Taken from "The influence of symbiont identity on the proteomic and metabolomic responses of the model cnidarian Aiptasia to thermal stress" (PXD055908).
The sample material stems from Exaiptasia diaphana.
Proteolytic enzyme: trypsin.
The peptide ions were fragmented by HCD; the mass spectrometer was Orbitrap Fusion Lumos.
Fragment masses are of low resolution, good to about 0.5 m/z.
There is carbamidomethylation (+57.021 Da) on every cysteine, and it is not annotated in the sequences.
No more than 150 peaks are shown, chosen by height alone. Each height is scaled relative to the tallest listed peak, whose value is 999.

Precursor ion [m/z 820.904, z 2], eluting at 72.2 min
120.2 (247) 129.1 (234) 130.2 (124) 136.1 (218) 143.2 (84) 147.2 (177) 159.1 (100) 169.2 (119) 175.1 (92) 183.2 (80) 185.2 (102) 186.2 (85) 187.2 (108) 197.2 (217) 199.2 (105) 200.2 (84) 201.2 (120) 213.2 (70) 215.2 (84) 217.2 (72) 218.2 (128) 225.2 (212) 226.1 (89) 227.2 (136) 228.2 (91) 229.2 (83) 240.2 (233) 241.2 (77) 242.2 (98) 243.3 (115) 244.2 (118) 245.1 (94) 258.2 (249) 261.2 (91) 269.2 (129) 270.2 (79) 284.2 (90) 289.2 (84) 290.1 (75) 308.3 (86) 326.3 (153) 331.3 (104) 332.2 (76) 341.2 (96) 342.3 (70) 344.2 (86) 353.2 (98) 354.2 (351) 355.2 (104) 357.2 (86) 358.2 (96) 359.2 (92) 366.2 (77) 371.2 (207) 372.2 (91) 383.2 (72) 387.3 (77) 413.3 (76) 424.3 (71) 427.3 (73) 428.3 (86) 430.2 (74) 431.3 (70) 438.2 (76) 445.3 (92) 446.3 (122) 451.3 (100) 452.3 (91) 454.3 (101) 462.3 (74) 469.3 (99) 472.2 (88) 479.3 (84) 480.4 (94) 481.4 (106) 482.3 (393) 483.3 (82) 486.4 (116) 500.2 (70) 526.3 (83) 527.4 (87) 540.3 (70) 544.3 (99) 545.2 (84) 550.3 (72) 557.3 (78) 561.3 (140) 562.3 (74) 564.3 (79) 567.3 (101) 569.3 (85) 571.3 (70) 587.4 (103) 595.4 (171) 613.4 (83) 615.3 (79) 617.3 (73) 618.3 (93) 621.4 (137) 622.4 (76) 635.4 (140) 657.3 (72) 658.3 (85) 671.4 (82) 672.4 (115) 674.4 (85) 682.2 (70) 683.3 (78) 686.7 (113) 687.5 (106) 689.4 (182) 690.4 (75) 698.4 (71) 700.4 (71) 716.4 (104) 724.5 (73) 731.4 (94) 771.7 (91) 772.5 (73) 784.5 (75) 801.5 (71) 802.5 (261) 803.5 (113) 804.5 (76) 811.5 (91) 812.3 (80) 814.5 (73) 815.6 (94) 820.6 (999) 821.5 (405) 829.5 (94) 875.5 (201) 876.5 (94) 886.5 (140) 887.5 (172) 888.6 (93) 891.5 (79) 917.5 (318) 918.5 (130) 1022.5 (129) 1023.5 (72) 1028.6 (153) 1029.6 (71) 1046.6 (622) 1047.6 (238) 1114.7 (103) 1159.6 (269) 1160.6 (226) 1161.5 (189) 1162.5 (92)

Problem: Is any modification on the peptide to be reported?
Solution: Yes, it carries cyclisation to pyroglutamate on the N-terminus.

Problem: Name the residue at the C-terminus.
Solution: Lysine [K].

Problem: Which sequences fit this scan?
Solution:
1. [Gln->pyro-Glu]-QLEQIEDLQDDIAK 99%

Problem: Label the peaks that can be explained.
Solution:
y1-H2O: 129.1
y1: 147.2
a2: 197.2
y2-NH3: 201.2
y2: 218.2
b2: 225.2
a3: 326.3
y3: 331.3
b3: 354.2
b3 isotope: 355.2
y4-H2O: 428.3
y4: 446.3
a4: 454.3
b4: 482.3
b4 isotope: 483.3
y5: 561.3
b5: 595.4
y6-H2O: 671.4
y6-NH3: 672.4
y6: 689.4
y6 isotope: 690.4
b6: 724.5
y7: 802.5
y7 isotope: 803.5
y8: 917.5
y8 isotope: 918.5
y9: 1046.6
y9 isotope: 1047.6
y10: 1159.6
y10 isotope: 1160.6

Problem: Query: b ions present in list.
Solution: b2, b3, b4, b5 and b6.

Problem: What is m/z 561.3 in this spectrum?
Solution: The peak at m/z 561.3 comes from y5, that is, the last 5 residues (DDIAK), charge 1+.

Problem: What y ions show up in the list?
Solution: y1, y2, y3, y4, y5, y6, y7, y8, y9 and y10.

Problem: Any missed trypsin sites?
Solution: No missed cleavages.